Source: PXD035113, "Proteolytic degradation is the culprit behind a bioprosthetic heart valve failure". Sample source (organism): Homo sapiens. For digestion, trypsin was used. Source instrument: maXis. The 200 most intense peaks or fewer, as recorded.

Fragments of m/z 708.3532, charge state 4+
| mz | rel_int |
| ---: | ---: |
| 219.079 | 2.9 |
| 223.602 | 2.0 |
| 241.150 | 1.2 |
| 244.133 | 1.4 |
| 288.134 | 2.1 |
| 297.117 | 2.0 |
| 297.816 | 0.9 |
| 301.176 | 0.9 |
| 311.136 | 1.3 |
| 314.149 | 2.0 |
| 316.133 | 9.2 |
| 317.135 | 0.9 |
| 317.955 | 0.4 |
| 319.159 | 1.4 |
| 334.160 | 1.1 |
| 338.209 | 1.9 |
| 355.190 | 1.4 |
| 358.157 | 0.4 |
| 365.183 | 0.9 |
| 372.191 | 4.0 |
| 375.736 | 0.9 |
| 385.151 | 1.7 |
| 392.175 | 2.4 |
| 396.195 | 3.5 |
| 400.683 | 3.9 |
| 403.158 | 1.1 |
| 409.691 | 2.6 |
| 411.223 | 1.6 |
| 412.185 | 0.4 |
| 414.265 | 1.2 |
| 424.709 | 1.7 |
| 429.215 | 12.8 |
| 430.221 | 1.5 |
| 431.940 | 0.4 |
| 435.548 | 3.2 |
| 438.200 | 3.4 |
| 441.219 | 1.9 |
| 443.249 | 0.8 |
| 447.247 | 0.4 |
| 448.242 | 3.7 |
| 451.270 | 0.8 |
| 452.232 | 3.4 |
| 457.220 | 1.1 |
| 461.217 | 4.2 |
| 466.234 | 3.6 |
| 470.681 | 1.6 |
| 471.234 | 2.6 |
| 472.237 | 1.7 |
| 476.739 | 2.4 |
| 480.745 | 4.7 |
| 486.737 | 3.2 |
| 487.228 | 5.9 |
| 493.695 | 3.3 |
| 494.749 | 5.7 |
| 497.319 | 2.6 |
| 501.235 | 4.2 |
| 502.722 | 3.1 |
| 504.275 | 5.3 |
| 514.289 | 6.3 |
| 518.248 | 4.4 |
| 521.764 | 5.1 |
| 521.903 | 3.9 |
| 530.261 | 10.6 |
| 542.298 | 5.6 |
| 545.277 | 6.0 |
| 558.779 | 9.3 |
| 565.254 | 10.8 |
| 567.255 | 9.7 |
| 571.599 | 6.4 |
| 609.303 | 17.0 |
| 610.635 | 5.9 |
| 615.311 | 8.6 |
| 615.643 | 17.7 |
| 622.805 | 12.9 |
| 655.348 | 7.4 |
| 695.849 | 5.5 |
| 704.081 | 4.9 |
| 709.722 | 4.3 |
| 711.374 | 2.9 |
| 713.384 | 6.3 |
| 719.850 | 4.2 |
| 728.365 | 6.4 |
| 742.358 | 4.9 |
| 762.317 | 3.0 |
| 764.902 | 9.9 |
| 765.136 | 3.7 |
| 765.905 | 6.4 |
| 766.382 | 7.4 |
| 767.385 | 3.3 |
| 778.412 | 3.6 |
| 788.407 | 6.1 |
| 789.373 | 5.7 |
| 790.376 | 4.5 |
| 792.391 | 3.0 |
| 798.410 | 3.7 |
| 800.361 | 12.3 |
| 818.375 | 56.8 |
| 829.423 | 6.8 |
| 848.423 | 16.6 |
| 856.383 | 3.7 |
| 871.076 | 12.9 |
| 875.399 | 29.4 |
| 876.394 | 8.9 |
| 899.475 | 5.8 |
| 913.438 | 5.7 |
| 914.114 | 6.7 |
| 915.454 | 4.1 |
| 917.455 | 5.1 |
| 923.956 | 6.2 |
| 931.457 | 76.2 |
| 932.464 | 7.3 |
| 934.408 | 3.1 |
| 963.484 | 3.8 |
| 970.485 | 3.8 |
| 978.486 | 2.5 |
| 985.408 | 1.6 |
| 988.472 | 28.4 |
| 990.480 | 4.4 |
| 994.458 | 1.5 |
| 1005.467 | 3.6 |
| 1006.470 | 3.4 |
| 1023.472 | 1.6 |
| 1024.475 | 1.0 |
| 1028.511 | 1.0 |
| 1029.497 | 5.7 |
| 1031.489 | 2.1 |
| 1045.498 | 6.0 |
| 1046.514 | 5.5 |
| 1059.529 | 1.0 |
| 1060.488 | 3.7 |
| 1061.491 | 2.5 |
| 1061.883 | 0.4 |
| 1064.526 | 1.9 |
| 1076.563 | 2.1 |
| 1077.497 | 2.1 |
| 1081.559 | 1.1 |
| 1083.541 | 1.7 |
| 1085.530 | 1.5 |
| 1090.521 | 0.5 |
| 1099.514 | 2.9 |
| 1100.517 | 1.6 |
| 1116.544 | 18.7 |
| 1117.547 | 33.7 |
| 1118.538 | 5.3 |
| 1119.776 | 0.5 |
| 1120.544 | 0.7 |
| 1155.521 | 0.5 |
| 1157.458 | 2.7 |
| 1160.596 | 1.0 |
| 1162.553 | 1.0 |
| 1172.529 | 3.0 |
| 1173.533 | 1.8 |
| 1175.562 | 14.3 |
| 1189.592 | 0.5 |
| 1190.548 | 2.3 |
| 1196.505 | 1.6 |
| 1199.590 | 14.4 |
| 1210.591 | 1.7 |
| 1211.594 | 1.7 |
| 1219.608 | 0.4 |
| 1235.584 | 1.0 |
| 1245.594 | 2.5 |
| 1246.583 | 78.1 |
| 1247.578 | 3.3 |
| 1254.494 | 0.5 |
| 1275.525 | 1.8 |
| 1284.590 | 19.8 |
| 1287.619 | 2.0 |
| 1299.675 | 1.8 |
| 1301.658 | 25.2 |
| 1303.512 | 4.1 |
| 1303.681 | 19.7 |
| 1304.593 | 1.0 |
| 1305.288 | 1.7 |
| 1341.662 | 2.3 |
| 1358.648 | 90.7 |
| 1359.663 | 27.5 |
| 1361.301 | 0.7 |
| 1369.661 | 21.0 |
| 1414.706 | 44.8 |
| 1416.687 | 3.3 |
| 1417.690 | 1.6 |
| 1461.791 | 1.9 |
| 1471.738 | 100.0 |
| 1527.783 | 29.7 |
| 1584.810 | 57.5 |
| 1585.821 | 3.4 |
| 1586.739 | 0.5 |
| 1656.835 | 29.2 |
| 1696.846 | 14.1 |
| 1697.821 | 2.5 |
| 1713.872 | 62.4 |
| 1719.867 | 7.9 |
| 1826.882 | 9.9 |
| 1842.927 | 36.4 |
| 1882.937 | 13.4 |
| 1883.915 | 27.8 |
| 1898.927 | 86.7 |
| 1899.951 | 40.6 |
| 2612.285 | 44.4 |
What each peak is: 219.079: b2, 244.133: y2-H2O, 314.149: internal NQA, 372.191: internal GGKE, 400.683: b8-H2O++, 409.691: b8++, 429.215: internal IWE, 430.221: internal IWE isotope, 457.220: b9-H2O++, 461.217: b5, 466.234: b9++, 504.275: y4, 542.298: internal LIWE, 558.779: y9++, 622.805: y10++, 704.081: precursor-NH3++++, 728.365: b13-NH3++, 788.407: y6, 790.376: a8, 800.361: b8-H2O, 818.375: b8, 848.423: y14-H2O++, 913.438: b9-H2O, 917.455: y7, 931.457: b9, 932.464: b9 isotope, 1045.498: y8, 1090.521: b19++, 1099.514: b10-H2O, 1100.517: b10-H2O isotope, 1116.544: y9, 1117.547: b10, 1246.583: b11, 1247.578: b11 isotope, 1341.662: b12-H2O, 1358.648: y11, 1359.663: y11 isotope, 1471.738: y12, 1584.810: y13, 1585.821: y13 isotope, 1696.846: b15-H2O, 1697.821: b15-NH3, 1713.872: y14, 1882.937: y15-NH3, 2612.285: y22
Assignment: SMGGKEDLIWELLNQAQEHFGK[Carbamidomethyl]DK
Conf.: 50%
Other candidates: SMGGKEDLIWELLNQAQEHFGKD[Carbamidomethyl]K (15%)
These differ only in where the modification sits.
Neutral mass: 2829.384 Da